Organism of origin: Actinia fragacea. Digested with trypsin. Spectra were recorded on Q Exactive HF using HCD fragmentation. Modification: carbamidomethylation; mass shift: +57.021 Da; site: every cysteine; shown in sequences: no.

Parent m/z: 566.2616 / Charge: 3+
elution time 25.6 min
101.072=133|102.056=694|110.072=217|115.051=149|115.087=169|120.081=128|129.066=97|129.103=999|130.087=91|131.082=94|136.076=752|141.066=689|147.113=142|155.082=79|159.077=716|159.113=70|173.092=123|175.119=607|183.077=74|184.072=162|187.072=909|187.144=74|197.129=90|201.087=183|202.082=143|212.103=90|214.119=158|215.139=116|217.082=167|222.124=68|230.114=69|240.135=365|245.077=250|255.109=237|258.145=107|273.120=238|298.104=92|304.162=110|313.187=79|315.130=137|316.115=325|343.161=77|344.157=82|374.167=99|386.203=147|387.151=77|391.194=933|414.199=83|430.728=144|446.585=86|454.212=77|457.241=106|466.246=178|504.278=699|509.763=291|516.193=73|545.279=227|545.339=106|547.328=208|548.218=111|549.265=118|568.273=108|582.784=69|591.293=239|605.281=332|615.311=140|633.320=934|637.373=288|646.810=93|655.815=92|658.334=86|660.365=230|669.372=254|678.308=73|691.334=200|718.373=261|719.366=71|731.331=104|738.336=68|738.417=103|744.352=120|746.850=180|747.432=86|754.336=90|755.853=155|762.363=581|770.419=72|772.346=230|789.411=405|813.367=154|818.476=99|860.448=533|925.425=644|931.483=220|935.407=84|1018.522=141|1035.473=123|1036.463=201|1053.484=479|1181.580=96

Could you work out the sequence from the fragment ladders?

At charge 3+, a precursor m/z of 566.2616 gives a neutral mass of 1695.763 Da.

y series from the C-terminal end, starting value H2O + H+ (19.018):
y1 175.119: +156.101 = R
y2 304.162: +129.043 = E
y3 391.194: +87.032 = S
y4 504.278: +113.084 = L/I
y5 633.320: +129.042 = E
y6 762.363: +129.043 = E
y7 925.425: +163.062 = Y
y8 1053.484: +128.059 = Q
y9 1181.580: +128.096 = K
Remainder from the last y ion to MH+: 515.19 = a stretch of undetermined residues

The b series is read from the N-terminus and starts from a proton (1.007):
b(n) 187.072: +186.065 = a gap that fits W, or A + D, or E + G (order open)
b(n) 316.115: +129.043 = E
b(n) 387.151: +71.036 = A
b(n) 516.193: +129.042 = E
b(n) 772.346: +256.153 = a gap that fits K + Q (order open)
b(n) 935.407: +163.061 = Y

Result: [186.065]EAEKQYEELSER, incomplete where a mass is shown. Read L as L or I.

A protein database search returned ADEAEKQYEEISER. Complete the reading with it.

186.065 = AD (calculated 186.064)
Peptide mass: 1695.759 Da (calculated).

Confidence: firm, 99%
Marked peaks:
- y1+, 175.12
- y2+, 304.16
- y3+, 391.19
- y4+, 504.28
- y5+, 633.32
- y6+, 762.36
- y7+, 925.43
- y8+, 1053.48
- y9+, 1181.58
- y9++, 591.29
- y10++, 655.82
- y11++, 691.33
- y12++, 755.85
- y13++, 813.37
- b2+, 187.07
- b3+, 316.12
- b4+, 387.15
- b5+, 516.19
- b7+, 772.35
- b8+, 935.41
- y3-NH3+, 374.17
- y5-H2O+, 615.31
- y6-H2O+, 744.35
- y7-H2O++, 454.21
- y8-H2O+, 1035.47
- y8-NH3+, 1036.46
- y9-NH3++, 582.78
- y10-H2O++, 646.81
- y12-H2O++, 746.85
- b3-H2O+, 298.10
- b7-H2O+, 754.34
- a2+, 159.08
- int. EA-CO, 173.09
- int. EA-H2O, 183.08
- int. EA, 201.09
- int. SE, 217.08
- int. EK-H2O, 240.14
- int. DE, 245.08
- int. EK, 258.15
- int. EKQ, 386.20
- int. AEKQ, 457.24
- int. EKQY, 549.27
- immonium Q, 101.07
- immonium E, 102.06
- immonium Y, 136.08